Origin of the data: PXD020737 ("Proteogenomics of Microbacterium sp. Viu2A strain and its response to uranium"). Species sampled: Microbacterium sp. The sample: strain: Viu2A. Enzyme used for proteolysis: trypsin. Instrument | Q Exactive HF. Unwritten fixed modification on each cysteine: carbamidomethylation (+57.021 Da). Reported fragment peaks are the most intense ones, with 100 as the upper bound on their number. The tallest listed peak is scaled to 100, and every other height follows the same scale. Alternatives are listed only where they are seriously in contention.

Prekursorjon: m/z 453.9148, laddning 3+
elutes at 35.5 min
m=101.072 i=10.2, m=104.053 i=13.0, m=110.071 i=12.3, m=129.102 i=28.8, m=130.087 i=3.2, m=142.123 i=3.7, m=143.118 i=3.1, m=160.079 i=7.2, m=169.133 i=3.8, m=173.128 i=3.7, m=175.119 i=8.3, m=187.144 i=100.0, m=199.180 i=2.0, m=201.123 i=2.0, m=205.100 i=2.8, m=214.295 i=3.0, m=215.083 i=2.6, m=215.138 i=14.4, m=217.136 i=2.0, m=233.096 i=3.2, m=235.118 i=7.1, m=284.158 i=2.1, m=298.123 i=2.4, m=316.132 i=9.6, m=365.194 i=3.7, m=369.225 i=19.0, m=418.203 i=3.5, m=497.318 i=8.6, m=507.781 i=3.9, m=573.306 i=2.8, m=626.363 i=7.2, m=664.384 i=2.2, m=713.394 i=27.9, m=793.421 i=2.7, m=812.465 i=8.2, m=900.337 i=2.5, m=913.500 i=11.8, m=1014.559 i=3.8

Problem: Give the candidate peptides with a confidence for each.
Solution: TIMTTVSEKPPR [firm]

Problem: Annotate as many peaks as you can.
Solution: 104.053 is Imm-M, 173.128 is int(TV-CO), 175.119 is y1, 187.144 is a2, 201.123 is int(TV), 205.100 is int(MT-CO), 215.083 is int(MT-H2O), 215.138 is b2, 233.096 is int(MT), 369.225 is y3, 497.318 is y4, 507.781 is y9++, 573.306 is y10++, 626.363 is y5, 713.394 is y6, 812.465 is y7, 913.500 is y8, 1014.559 is y9

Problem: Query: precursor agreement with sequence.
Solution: From the calculated m/z, 453.9149, an error of -0.2 ppm follows.

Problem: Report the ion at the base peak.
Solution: Peak at m/z 187.144, assigned a2: the first 2 residues (TI), charge 1+, minus CO.

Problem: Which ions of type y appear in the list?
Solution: y1, y3, y4, y5, y6, y7, y8, y9 and y10.